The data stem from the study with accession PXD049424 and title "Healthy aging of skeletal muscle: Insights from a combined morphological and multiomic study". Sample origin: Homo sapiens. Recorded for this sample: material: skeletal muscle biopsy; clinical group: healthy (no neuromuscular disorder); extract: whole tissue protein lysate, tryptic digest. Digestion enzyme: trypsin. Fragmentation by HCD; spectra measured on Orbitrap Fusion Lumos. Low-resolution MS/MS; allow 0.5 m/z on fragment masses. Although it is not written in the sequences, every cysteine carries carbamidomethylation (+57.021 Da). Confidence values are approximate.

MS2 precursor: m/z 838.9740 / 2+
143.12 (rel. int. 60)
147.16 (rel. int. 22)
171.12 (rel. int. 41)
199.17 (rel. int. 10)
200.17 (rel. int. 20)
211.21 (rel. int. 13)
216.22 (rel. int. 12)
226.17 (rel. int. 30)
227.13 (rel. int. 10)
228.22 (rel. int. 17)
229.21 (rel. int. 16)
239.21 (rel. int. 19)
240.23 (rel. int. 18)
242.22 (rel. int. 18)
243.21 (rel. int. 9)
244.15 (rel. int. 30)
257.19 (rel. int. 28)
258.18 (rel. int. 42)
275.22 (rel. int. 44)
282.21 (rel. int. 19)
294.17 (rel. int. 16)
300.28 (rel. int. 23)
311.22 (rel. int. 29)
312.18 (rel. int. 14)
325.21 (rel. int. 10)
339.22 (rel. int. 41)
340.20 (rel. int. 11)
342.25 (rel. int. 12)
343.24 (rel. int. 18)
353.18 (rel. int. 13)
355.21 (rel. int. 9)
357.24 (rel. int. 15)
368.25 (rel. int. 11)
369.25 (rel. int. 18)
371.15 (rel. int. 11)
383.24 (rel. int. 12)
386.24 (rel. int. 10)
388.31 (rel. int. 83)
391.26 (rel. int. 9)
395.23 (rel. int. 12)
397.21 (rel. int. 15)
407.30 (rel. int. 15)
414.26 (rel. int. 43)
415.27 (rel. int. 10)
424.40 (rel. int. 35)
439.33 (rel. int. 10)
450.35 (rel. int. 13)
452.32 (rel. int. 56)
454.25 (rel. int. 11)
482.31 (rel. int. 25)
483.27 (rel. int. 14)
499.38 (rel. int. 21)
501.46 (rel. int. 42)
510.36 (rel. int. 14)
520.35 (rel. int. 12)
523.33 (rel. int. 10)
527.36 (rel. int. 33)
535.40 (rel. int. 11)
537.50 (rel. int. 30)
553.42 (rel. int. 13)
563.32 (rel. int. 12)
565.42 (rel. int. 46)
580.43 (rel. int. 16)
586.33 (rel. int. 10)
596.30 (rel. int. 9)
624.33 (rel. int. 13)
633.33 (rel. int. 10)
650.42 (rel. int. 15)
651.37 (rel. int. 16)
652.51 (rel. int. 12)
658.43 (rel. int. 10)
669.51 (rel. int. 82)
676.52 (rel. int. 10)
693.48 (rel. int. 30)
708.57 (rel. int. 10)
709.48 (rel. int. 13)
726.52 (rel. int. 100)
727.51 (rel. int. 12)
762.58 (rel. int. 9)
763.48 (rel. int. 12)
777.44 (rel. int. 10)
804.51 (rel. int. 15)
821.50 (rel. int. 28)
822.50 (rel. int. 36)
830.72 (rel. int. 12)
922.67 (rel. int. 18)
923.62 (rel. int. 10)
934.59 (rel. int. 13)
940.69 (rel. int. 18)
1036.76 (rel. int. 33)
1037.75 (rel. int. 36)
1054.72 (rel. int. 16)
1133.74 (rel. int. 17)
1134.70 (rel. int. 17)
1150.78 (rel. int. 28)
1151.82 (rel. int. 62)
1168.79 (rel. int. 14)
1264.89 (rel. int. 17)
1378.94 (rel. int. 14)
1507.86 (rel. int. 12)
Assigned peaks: nothing assigned
Interpretation: unidentified
Measured neutral mass: 1675.933 Da